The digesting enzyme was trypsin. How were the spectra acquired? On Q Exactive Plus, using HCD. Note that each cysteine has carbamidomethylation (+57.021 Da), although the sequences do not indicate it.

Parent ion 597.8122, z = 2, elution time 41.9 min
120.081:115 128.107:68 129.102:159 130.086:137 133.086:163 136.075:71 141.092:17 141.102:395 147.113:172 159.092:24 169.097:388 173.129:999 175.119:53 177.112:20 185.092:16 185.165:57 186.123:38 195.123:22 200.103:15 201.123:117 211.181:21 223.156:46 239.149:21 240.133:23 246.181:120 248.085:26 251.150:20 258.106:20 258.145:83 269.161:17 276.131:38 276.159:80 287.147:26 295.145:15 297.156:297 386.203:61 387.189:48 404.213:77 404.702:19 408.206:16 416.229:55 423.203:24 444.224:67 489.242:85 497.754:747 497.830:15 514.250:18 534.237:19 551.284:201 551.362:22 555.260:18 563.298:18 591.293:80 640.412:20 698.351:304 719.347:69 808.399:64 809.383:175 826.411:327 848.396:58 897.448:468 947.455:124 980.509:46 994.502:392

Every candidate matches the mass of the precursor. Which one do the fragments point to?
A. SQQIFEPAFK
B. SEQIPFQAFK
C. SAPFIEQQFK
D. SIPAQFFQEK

D, SIPAQFFQEK.

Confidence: very high, 99%
Identified fragments: 173.13 = a2 | 497.75 = y8^2 | 897.45 = y7 | 141.10 = internal-PA-CO | 994.50 = y8 | 169.10 = internal-PA | 826.41 = y6 | 698.35 = y5 | 297.16 = internal-PAQ | 551.28 = y4 | 809.38 = y6-NH3 | 147.11 = y1 | 129.10 = y1-H2O | 130.09 = y1-NH3 | 201.12 = b2 | 120.08 = imm(F) | 489.24 = y8-NH3^2 | 258.15 = y2-H2O | 276.16 = y2 | 591.29 = internal-PAQFF | 404.21 = y3 | 719.35 = internal-PAQFFQ | 444.22 = internal-PAQF | 808.40 = y6-H2O | 386.20 = y3-H2O | 387.19 = y3-NH3 | 423.20 = internal-QFF | 404.70 = y6-H2O^2 | 200.10 = internal-AQ | 295.15 = internal-FF